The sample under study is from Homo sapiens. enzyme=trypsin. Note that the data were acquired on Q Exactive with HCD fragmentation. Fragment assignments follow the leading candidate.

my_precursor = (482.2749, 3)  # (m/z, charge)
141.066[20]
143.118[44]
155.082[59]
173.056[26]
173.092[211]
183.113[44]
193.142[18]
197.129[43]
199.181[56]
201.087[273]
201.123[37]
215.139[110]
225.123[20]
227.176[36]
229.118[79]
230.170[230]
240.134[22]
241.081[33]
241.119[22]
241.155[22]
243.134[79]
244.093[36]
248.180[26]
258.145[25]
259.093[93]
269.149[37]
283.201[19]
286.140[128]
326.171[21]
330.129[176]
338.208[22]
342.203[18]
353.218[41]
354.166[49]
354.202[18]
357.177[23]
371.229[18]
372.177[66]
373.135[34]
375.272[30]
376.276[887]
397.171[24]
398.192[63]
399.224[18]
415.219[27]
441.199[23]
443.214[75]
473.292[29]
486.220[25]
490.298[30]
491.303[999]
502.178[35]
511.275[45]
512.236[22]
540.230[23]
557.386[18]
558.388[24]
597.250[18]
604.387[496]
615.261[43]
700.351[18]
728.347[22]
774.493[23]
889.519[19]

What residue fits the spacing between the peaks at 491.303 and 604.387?
The match is leucine or isoleucine (L/I): gap 113.084, residue mass 113.084.

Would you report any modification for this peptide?
Yes. On the peptide: a TMT 6/10/11-plex tag on K11.

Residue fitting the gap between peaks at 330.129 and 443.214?
Here the gap is 113.085, a match for leucine or isoleucine (L/I) with its residue mass of 113.084.

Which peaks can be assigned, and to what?
internal DG (173.056), a2 (173.092), internal LL-CO (199.181), b2 (201.087), internal LD-CO (201.123), internal EL-CO (215.139), internal EL-H2O (225.123), internal LL (227.176), internal LD (229.118), intact tag (230.170), internal EE-H2O (241.081), internal EL (243.134), internal EE (259.093), internal LDG (286.140), b3 (330.129), internal LLD (342.203), internal EEL-H2O (354.166), internal EEL (372.177), y1 (376.276), internal LLDG (399.224), a4 (415.219), b4 (443.214), y2-H2O (473.292), y2 (491.303), y3 (604.387), a7 (700.351), b7 (728.347), y5 (774.493), y6 (889.519)

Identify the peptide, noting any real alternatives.
AEELLDGILDK[TMT6plex], confident

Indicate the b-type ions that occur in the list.
b2, b3, b4 and b7.